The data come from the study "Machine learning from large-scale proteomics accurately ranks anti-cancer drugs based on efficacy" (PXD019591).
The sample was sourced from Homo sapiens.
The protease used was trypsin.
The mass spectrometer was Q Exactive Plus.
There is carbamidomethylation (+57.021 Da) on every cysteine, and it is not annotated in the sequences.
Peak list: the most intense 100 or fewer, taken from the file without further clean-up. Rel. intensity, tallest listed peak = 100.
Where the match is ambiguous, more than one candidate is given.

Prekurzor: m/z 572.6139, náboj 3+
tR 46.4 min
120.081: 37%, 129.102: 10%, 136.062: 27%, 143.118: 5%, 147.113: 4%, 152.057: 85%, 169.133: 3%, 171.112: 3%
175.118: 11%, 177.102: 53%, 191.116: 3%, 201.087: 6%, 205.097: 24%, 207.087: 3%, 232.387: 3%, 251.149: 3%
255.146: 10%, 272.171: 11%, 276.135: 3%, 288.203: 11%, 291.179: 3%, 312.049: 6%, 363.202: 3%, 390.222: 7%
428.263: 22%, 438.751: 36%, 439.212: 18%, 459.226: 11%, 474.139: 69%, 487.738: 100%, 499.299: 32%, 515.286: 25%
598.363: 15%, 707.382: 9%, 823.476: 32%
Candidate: GFAEAIHS(+79.97)PQVAGVPR
Reliability: very high, 99%
Competing matches: none in contention
Mods: phosphorylation on S8 | Theoretical neutral mass: 1714.8192 Da | Intensity explained: 43% | Bonds covered: 8 of 15 | Protein: Nucleoprotein TPR (TPR, P12270) | Location: 2148-2163 | Species: Homo sapiens | Measured neutral mass: 1714.820 Da | Peptide ends: one end was not made by the enzyme | Residues the ladder does not order: G1-F2, E4-S8, P9-Q10, G13-V14
Matched peaks:
| m/z | ion |
|---|---|
| 175.118 | y1+ |
| 272.171 | y2+ |
| 428.263 | y4+ |
| 499.299 | y5+ |
| 598.363 | y6+ |
| 823.476 | y8+ |
| 205.097 | b2+ |
| 276.135 | b3+ |
| 255.146 | y2-NH3+ |
| 515.286 | y10-H3PO4++ |
| 707.382 | y14-H3PO4++ |
| 177.102 | a2+ |
| 143.118 | internal VA-CO |
| 171.112 | internal VA |
| 201.087 | internal AE |
| 251.149 | internal IH |
| 120.081 | immonium F |